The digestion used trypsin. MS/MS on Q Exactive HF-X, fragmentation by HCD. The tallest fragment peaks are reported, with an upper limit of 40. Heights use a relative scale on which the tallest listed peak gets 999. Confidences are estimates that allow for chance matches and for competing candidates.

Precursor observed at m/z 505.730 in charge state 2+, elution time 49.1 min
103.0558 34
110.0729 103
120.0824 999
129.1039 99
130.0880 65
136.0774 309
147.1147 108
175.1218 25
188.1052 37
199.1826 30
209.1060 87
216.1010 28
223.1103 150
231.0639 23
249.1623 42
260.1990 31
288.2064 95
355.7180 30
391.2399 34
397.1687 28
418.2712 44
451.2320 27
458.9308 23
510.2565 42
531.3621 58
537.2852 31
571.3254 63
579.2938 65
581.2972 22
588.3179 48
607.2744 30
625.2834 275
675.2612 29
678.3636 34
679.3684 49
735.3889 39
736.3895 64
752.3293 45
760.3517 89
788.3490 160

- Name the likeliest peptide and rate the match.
  HAMGIDYFG, secure, 99%

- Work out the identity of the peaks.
  * 223.11 = y2
* 209.11 = b2
* 397.17 = b4
* 510.26 = b5
* 625.28 = b6
* 788.35 = b7
* 607.27 = b6-H2O
* 760.35 = a7
* 110.07 = immonium H
* 120.08 = immonium F
* 136.08 = immonium Y

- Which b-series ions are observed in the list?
  b2, b4, b5, b6 and b7.